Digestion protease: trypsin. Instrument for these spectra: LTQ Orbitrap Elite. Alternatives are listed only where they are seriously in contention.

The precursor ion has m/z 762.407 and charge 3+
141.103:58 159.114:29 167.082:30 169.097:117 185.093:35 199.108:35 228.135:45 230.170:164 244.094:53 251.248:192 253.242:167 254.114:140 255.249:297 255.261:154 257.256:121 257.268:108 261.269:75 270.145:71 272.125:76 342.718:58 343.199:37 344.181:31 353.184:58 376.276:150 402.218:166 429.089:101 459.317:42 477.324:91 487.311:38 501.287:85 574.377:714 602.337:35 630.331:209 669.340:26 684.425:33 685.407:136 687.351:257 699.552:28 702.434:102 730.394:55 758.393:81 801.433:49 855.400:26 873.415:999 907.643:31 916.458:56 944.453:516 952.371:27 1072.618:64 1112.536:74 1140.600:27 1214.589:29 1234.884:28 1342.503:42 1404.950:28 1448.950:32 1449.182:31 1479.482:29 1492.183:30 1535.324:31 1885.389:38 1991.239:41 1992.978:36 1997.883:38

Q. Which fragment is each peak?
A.
m/z 376.276: y1
m/z 477.324: y2
m/z 574.377: y3
m/z 702.434: y4
m/z 1072.618: y8
m/z 402.218: b2
m/z 501.287: b3
m/z 630.331: b4
m/z 687.351: b5
m/z 758.393: b6
m/z 873.415: b7
m/z 944.453: b8
m/z 1112.536: b10
m/z 459.317: y2-H2O
m/z 684.425: y4-H2O
m/z 685.407: y4-NH3
m/z 342.718: y4-H2O 2+
m/z 669.340: b5-H2O
m/z 855.400: b7-H2O
m/z 602.337: a4
m/z 730.394: a6
m/z 916.458: a8
m/z 141.103: AP-CO internal
m/z 167.082: PS-H2O internal
m/z 169.097: AP internal
m/z 185.093: PS internal
m/z 199.108: TP internal
m/z 228.135: VQ internal
m/z 244.094: GAD internal
m/z 254.114: PSS-H2O internal
m/z 270.145: PAT internal
m/z 272.125: PSS internal
m/z 230.170: cleaved tag

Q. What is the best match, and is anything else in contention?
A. [+229.1629]-GDVEGADAPATPSSVQPTK[+229.1629] [high]

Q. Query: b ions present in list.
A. b2, b3, b4, b5, b6, b7, b8 and b10.